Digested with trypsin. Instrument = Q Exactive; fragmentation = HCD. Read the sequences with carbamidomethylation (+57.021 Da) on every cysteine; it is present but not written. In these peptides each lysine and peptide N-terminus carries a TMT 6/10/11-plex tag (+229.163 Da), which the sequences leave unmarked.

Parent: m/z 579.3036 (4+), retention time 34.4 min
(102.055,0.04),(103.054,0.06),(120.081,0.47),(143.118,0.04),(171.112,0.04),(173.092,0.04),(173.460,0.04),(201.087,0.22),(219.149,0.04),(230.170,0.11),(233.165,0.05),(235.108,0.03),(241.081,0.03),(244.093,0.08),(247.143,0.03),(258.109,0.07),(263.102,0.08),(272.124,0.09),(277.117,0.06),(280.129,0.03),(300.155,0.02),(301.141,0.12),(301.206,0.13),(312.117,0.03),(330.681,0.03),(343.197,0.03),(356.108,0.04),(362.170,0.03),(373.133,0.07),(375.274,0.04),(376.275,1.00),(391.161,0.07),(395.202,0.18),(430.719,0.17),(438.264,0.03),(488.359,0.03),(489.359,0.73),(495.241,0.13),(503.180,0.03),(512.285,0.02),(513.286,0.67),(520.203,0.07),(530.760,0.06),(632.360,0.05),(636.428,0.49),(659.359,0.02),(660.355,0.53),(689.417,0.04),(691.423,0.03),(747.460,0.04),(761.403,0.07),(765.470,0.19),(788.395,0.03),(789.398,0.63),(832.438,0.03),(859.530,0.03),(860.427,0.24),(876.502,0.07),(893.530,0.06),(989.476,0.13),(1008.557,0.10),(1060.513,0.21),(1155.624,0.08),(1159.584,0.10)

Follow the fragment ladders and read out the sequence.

A precursor at m/z 579.3036 with charge 4+ means a neutral mass of 2313.185 Da.

Reading the y ions from the C-terminus, with water plus a proton (19.018) as the start:
y1 376.275: +357.257 = K(+229.16)
y2 489.359: +113.084 = L/I
y3 636.428: +147.069 = F
y4 765.470: +129.042 = E
y5 893.530: +128.060 = Q
y6 1008.557: +115.027 = D
y7 1155.624: +147.067 = F
The gap from the last y ion to the whole peptide (MH+) is 1158.57, which corresponds to an unassigned stretch

b series read N-terminus first; origin at a proton (1.007):
b1 301.206: +300.199 = A with the terminal +229.16
b3 513.286: +212.080 = maybe D + P; order not shown
b4 660.355: +147.069 = F
b5 789.398: +129.043 = E
b6 860.427: +71.029 = A
b7 989.476: +129.049 = E
b8 1060.513: +71.037 = A
b9 1159.584: +99.071 = V

That gives A[212.080]FEAEAVFDQEFLK; these steps do not settle the rest. Each L may be isoleucine.

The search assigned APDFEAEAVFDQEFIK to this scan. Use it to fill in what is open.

212.080 = PD (calculated 212.080)
The peptide's calculated mass is 2313.193 Da.

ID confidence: high
Identified fragments: 102.055 [imm. E] | 120.081 [imm. F] | 143.118 [AV-CO internal] | 171.112 [AV internal] | 173.092 [EA-CO internal] | 201.087 [EA internal] | 219.149 [VF-CO internal] | 230.170 [tag ion] | 235.108 [DF-CO internal] | 244.093 [DQ internal] | 247.143 [VF internal] | 258.109 [QE internal] | 263.102 [DF internal] | 272.124 [AEA internal] | 277.117 [FE internal] | 300.155 [EAV internal] | 301.206 [b1] | 362.170 [VFD internal] | 373.133 [DQE internal] | 376.275 [y1] | 391.161 [FDQ internal] | 438.264 [y5-H2O²⁺] | 489.359 [y2] | 513.286 [b3] | 520.203 [FDQE internal] | 632.360 [a4] | 636.428 [y3] | 660.355 [b4] | 747.460 [y4-H2O] | 761.403 [a5] | 765.470 [y4] | 789.398 [b5] | 832.438 [a6] | 860.427 [b6] | 876.502 [y5-NH3] | 893.530 [y5] | 989.476 [b7] | 1008.557 [y6] | 1060.513 [b8] | 1155.624 [y7] | 1159.584 [b9]